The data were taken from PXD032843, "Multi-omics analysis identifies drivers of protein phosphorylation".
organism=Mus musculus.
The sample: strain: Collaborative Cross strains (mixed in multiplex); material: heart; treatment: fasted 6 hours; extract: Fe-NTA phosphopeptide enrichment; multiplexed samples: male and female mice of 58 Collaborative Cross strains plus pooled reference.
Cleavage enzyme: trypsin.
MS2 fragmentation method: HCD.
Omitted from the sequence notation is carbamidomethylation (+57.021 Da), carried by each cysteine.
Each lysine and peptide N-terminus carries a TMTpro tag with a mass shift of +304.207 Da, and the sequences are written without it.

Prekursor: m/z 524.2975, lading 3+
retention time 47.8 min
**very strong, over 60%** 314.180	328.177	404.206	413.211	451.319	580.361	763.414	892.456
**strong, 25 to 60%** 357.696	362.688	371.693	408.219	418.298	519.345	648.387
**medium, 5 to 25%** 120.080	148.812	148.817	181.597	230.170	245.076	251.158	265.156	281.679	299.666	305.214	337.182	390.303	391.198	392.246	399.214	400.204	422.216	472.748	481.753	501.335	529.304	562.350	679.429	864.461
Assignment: LTEDEVEK
Match confidence: confident, 99%
Mods: only the fixed ones
Elemental formula: C56[13C]14H117N11[15N]4O24
Explained intensity: 46%
Bonds covered: 7 of 7
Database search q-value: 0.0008
Measured neutral mass: 1569.871 Da
Peak annotations:
internal ED 245.08
y2-H2O^2 281.68
whole tag 305.21
a1 390.30
b1 418.30
y1 451.32
b2-H2O 501.34
b2 519.35
y2-H2O 562.35
y2 580.36
b3 648.39
y3 679.43
b4 763.41
a5 864.46
b5 892.46